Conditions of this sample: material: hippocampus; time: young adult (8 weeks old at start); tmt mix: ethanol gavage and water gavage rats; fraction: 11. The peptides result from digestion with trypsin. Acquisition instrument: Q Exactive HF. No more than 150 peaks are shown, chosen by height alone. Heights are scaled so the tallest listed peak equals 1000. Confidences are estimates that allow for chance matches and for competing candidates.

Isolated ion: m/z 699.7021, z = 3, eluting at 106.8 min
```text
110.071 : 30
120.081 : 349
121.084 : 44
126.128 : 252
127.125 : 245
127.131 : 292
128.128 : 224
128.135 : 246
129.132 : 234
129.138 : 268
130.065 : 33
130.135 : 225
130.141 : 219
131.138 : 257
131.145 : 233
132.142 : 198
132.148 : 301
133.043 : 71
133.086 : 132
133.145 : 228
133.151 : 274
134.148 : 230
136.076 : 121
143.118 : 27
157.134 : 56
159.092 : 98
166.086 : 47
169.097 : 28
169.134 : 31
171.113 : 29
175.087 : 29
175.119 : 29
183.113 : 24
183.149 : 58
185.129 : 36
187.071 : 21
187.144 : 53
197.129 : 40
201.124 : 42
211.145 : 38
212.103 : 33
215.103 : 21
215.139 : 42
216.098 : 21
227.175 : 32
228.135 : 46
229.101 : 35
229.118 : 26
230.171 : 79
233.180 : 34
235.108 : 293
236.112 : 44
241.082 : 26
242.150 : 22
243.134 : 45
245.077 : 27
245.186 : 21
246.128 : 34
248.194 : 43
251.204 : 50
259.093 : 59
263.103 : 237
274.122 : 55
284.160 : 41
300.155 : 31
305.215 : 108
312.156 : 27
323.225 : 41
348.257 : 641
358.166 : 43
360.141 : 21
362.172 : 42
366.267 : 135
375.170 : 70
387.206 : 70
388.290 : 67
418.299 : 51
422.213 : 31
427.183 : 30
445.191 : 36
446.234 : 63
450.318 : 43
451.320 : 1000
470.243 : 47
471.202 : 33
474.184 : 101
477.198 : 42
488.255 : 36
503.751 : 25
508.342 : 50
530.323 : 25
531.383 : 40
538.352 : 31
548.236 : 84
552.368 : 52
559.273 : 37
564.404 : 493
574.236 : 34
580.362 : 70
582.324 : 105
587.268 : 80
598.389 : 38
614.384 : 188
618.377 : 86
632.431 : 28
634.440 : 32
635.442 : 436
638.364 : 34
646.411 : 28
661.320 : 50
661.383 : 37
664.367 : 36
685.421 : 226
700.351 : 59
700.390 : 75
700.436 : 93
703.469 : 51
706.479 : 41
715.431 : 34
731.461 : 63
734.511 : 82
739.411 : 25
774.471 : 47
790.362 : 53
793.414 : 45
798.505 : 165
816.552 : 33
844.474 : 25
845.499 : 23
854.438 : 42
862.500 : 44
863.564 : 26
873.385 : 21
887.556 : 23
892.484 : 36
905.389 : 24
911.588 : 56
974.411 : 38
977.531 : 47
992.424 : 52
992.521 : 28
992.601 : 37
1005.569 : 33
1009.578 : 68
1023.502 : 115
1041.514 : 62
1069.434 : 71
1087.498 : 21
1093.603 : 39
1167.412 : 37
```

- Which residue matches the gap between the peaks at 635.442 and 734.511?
  Delta = 99.069; match: valine (V) (residue mass 99.068).

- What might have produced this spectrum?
  DFVDALEDSLEEVALK(+304.21)
Match confidence: 99%
Other possibilities: n/a

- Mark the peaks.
  immonium F (120.081); immonium F isotope (121.084); reporter (126.128); reporter (127.125); reporter (127.131); reporter (128.128); reporter (128.135); reporter (129.132); reporter (129.138); reporter (130.135); reporter (130.141); reporter (131.138); reporter (131.145); reporter (132.142); reporter (132.148); reporter (133.145); reporter (133.151); reporter (134.148); a_2 (235.108); a_2 isotope (236.112); b_2 (263.103); int. DAL (300.155); whole tag (305.215); b_3 (362.172); int. LEDS (445.191); y_1 (451.320); b_4 (477.198); b_5 (548.236); y_2 (564.404); y_3 (635.442); b_6 (661.320); y_4 (734.511); b_7 (790.362); b_8 (905.389); b_9-H2O (974.411); b_9 (992.424); y_6 (992.601); b_10-H2O (1087.498)

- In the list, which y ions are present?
  y1, y2, y3, y4 and y6.